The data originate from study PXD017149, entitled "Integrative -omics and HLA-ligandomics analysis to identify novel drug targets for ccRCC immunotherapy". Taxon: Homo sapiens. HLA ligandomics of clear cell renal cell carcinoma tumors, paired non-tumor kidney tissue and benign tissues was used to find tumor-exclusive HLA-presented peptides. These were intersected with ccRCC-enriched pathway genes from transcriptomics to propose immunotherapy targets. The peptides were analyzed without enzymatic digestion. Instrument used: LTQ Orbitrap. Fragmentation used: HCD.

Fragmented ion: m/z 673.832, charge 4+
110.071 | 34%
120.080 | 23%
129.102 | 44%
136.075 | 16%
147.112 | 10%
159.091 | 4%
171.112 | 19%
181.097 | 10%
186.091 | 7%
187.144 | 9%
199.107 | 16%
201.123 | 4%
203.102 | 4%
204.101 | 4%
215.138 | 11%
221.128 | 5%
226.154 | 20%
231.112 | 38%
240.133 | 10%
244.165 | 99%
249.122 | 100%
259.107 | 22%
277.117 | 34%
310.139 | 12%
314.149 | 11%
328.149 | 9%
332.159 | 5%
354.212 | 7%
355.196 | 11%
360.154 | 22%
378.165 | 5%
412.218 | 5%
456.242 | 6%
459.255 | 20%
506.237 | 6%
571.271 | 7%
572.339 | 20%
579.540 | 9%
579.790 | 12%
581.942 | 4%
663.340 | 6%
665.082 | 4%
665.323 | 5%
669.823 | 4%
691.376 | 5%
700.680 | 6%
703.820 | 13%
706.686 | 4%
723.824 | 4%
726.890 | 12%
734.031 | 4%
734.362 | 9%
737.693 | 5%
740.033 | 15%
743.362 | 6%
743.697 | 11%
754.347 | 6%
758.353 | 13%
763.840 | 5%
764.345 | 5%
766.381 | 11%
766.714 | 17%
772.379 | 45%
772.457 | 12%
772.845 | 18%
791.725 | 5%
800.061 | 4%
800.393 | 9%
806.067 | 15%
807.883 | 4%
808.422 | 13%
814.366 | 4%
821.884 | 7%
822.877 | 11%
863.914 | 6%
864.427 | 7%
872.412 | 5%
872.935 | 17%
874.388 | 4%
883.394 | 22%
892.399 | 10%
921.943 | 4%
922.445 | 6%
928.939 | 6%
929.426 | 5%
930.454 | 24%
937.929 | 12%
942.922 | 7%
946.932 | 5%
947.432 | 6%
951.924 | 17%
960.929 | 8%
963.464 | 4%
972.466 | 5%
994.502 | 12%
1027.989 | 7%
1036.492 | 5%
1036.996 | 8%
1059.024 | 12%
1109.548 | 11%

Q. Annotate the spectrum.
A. 147.112 (y(1) +K), 244.165 (y(2) +P), 459.255 (y(4) +SQ), 572.339 (y(5) +L), 772.457 (y(7) +VT), 691.376 (y(12) 2+), 726.890 (y(13) 2+ +A), 808.422 (y(14) 2+ +Y), 872.935 (y(15) 2+ +E), 930.454 (y(16) 2+ +D), 994.502 (y(17) 2+ +K), 663.340 (y(17) 3+), 1059.024 (y(18) 2+ +E), 1109.548 (y(19) 2+ +T), 740.033 (y(19) 3+), 772.379 (y(20) 3+ +P), 579.540 (y(20) 4+), 806.067 (y(21) 3+ +T), 277.117 (b(2) +EF), 378.165 (b(3) +T), 892.399 (b(15) 2+), 960.929 (b(16) 2+ +H), 129.102 (y(1)-H2O), 226.154 (y(2)-H2O), 354.212 (y(3)-H2O), 355.196 (y(3)-NH3), 221.128 (y(4)-H2O 2+), 864.427 (y(15)-NH3 2+), 921.943 (y(16)-NH3 2+), 259.107 (b(2)-H2O), 360.154 (b(3)-H2O), 883.394 (b(15)-H2O 2+), 951.924 (b(16)-H2O 2+), 249.122 (a(2)), 171.112 (int. TP-CO), 181.097 (int. TP-H2O), 187.144 (int. TL-CO), 199.107 (int. TP), 201.123 (int. VT), 215.138 (int. TL), 310.139 (int. PTE-H2O), 328.149 (int. PTE), 456.242 (int. PTEK), 571.271 (int. PTEKD), 110.071 (Imm-H), 120.080 (Imm-F), 136.075 (Imm-Y), 579.790 (y(20) 4+ M+1), 922.445 (y(16)-NH3 2+ M+1)

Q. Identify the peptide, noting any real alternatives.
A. EFTPTEKDEYACRVNHVTLSQPK 99%